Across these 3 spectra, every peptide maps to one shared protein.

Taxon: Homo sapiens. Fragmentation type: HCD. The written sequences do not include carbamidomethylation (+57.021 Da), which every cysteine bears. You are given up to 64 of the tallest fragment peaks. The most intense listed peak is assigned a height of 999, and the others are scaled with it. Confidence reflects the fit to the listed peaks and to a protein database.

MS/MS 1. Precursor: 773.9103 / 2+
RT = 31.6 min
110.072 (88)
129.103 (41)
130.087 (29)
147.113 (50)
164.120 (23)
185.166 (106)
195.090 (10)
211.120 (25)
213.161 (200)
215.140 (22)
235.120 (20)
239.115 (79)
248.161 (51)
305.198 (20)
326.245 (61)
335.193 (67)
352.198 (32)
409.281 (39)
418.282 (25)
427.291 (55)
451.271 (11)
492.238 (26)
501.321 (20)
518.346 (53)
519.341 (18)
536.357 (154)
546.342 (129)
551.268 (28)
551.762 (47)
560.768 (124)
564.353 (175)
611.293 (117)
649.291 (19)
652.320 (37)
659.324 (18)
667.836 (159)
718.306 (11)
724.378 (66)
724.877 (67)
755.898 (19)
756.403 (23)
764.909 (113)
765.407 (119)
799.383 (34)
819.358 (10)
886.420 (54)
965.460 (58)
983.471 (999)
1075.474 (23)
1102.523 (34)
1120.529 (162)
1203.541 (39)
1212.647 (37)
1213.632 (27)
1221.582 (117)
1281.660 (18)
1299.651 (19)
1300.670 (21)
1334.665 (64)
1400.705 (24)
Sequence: VLLTHPSFTSESTK
Confidence: 99%
Marked peaks: 147.113 is y1+ +K, 248.161 is y2+ +T, 335.193 is y3+ +S, 551.268 is y5+ +SE, 652.320 is y6+ +T, 799.383 is y7+ +F, 886.420 is y8+ +S, 983.471 is y9+ +P, 492.238 is y9++, 1120.529 is y10+ +H, 560.768 is y10++, 1221.582 is y11+ +T, 611.293 is y11++, 1334.665 is y12+ +L, 667.836 is y12++, 724.378 is y13++ +L, 213.161 is b2+ +VL, 326.245 is b3+ +L, 427.291 is b4+ +T, 564.353 is b5+ +H, 1299.651 is b12+, 1400.705 is b13+ +T, 129.103 is y1-H2O+, 130.087 is y1-NH3+, 965.460 is y9-H2O+, 1102.523 is y10-H2O+, 551.762 is y10-H2O++, 659.324 is y12-NH3++, 409.281 is b4-H2O+, 546.342 is b5-H2O+, 1281.660 is b12-H2O+, 185.166 is a2+, 536.357 is a5+, 764.909 is parent-H2O++, 211.120 is internal-TH-CO, 215.140 is internal-LT, 235.120 is internal-HP, 239.115 is internal-TH, 352.198 is internal-LTH, 110.072 is H immonium, 724.877 is y13++ isotope, 765.407 is parent-H2O++ isotope

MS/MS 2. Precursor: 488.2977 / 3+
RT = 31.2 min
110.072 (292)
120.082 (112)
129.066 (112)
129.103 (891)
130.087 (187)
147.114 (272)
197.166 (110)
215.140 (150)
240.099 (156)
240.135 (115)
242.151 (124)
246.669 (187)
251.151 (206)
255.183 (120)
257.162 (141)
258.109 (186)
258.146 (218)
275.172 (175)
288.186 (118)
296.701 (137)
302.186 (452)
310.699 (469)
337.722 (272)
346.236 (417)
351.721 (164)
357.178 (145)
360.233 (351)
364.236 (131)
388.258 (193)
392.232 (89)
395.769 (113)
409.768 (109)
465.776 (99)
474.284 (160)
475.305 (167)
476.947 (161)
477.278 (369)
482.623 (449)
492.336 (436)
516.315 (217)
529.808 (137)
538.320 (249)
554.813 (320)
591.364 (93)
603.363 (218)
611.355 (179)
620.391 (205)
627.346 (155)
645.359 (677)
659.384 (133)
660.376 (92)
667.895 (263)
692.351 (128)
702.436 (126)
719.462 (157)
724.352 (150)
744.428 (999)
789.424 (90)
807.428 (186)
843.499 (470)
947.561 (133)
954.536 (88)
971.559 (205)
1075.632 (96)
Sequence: KLLHQVVEQLQK
Confidence: 99%
Marked peaks: 147.114 is y1+ +K, 275.172 is y2+ +Q, 388.258 is y3+ +L, 516.315 is y4+ +Q, 645.359 is y5+ +E, 744.428 is y6+ +V, 843.499 is y7+ +V, 971.559 is y8+ +Q, 554.813 is y9++ +H, 611.355 is y10++ +L, 667.895 is y11++ +L, 492.336 is b4+, 246.669 is b4++, 620.391 is b5+ +Q, 310.699 is b5++, 719.462 is b6+ +V, 360.233 is b6++, 409.768 is b7++ +V, 474.284 is b8++ +E, 1075.632 is b9+ +Q, 538.320 is b9++, 129.103 is y1-H2O+, 130.087 is y1-NH3+, 257.162 is y2-H2O+, 258.146 is y2-NH3+, 627.346 is y5-H2O+, 954.536 is y8-NH3+, 477.278 is y8-H2O++, 659.384 is y11-NH3++, 475.305 is b4-NH3+, 603.363 is b5-NH3+, 302.186 is b5-NH3++, 702.436 is b6-NH3+, 351.721 is b6-NH3++, 465.776 is b8-NH3++, 529.808 is b9-NH3++, 482.623 is parent-NH3+++, 240.099 is internal-EQ-H2O, 242.151 is internal-QL, 251.151 is internal-LH, 258.109 is internal-EQ, 357.178 is internal-VEQ, 364.236 is internal-LLH, 110.072 is H immonium

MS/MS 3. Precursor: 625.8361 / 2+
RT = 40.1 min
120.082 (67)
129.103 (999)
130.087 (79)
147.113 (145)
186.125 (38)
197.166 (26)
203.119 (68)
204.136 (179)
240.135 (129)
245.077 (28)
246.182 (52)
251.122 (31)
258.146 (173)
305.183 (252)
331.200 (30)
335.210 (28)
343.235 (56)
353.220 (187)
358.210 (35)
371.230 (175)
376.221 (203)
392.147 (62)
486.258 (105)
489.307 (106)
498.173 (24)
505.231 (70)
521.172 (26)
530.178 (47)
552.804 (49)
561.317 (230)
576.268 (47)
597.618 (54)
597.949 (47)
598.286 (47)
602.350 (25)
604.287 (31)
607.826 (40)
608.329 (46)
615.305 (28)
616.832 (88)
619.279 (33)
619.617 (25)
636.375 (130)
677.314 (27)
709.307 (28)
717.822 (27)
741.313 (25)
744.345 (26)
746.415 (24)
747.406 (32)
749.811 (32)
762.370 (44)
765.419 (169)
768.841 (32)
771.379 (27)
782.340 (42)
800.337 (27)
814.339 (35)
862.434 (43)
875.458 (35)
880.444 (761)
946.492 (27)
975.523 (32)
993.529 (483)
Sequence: EKIDEFLATGK
Confidence: 99%
Marked peaks: 147.113 is y1+ +K, 204.136 is y2+ +G, 305.183 is y3+ +T, 376.221 is y4+ +A, 489.307 is y5+ +L, 636.375 is y6+ +F, 765.419 is y7+ +E, 880.444 is y8+ +D, 993.529 is y9+ +I, 561.317 is y10++ +K, 258.146 is b2+ +EK, 371.230 is b3+ +I, 486.258 is b4+ +D, 615.305 is b5+ +E, 762.370 is b6+ +F, 875.458 is b7+ +L, 946.492 is b8+ +A, 129.103 is y1-H2O+, 130.087 is y1-NH3+, 186.125 is y2-H2O+, 358.210 is y4-H2O+, 747.406 is y7-H2O+, 862.434 is y8-H2O+, 975.523 is y9-H2O+, 552.804 is y10-NH3++, 240.135 is b2-H2O+, 353.220 is b3-H2O+, 343.235 is a3+, 616.832 is parent-H2O++, 245.077 is internal-DE, 392.147 is internal-DEF, 505.231 is internal-IDEF, 120.082 is F immonium

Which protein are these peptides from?
DNA polymerase beta (POLB, P06746).

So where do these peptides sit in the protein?
EKIDEFLATGK (71-81), VLLTHPSFTSESTK (193-206), KLLHQVVEQLQK (209-220).

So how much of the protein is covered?
The coverage comes to 37 of 335 residues, or 11%.